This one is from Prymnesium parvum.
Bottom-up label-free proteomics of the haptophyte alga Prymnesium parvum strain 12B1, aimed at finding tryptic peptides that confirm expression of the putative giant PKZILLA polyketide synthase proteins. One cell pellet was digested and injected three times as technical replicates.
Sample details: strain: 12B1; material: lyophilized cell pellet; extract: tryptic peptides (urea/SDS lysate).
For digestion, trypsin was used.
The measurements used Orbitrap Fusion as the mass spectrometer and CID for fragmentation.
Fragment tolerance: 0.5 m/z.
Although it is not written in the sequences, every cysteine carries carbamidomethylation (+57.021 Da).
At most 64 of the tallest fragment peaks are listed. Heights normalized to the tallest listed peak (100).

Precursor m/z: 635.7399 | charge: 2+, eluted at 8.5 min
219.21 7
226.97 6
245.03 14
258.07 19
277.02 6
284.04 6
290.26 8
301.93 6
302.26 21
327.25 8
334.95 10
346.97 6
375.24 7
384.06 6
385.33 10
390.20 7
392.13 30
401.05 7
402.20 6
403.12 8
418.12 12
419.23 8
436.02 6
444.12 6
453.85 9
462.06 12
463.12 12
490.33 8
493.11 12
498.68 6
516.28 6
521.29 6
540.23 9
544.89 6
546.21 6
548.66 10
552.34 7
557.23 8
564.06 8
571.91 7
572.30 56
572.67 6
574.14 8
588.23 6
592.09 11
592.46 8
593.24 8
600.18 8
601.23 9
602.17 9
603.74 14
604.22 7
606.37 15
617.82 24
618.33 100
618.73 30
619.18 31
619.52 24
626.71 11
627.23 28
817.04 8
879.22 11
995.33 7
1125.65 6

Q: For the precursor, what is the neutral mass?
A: Mass (neutral) 1269.465 Da, computed as (m/z − 1.00728) × 2.

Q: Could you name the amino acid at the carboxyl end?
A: Arginine [R].

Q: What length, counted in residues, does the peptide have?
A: Residues: 11.

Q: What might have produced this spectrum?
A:
1) SSTCQDEAGCR	high, 99%

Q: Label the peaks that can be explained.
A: 258.07 [b3-18] | 334.95 [y2] | 392.13 [y3] | 418.12 [b4-18 or y7(2+)] | 436.02 [b4] | 463.12 [y4] | 546.21 [b5-18] | 548.66 [y9(2+)] | 564.06 [b5] | 574.14 [y5-18] | 592.09 [y5] | 626.71 [precursor-18(2+)] | 879.22 [b8] | 995.33 [y8]